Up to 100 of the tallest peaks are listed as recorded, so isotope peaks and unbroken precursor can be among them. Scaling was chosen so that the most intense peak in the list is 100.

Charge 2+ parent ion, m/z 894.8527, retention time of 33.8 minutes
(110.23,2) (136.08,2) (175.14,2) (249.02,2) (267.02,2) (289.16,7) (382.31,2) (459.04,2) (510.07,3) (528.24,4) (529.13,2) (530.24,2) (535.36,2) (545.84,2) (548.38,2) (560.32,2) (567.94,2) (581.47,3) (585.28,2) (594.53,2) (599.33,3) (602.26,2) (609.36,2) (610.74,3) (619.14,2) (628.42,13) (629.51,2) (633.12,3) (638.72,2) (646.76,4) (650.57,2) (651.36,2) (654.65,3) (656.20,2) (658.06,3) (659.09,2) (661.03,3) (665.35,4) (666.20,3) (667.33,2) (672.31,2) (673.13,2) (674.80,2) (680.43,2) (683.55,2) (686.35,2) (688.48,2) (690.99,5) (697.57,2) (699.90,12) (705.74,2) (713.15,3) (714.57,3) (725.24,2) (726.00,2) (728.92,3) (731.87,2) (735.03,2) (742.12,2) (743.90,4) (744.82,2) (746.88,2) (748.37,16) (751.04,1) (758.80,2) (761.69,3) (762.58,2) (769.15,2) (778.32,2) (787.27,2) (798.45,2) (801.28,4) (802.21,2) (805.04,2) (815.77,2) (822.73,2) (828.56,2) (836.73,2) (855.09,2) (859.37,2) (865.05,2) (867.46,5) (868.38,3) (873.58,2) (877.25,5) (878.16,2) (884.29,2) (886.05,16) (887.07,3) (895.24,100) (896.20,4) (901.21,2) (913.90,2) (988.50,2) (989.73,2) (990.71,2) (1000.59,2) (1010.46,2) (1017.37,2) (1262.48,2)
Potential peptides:
#1 (+27.99)-STSSHGTDEMESSSYR (55%)
#2 S(+27.99)TSSHGTDEMESSSYR (15%)
#3 ST(+27.99)SSHGTDEMESSSYR (5%)
#4 STS(+27.99)SHGTDEMESSSYR (5%)
#5 something unlisted (20%)
Localization is not certain.
Source protein: PHD finger protein 6 (PHF6, Q8IWS0)
Location: 181-196
Identified fragments for the leading candidate: [(175.14, "y1"), (599.33, "y5"), (859.37, "y7"), (988.50, "y8"), (699.90, "y12²⁺"), (528.24, "b5"), (585.28, "b6"), (686.35, "b7"), (801.28, "b8"), (510.07, "b5-H2O"), (886.05, "prec-H2O²⁺"), (110.23, "imm(H)"), (136.08, "imm(Y)"), (529.13, "b5 M+1"), (802.21, "b8 M+1")]

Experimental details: Sampled organism(s): Homo sapiens. Recorded for this sample: strain: HEK-293T/17; material: cells, whole-cell extract; extract: streptavidin affinity purification, on-bead tryptic digest. Cleavage enzyme: trypsin. These are HCD spectra acquired on Orbitrap Fusion. Fragments were measured at unit resolution, so match them within 0.5 m/z.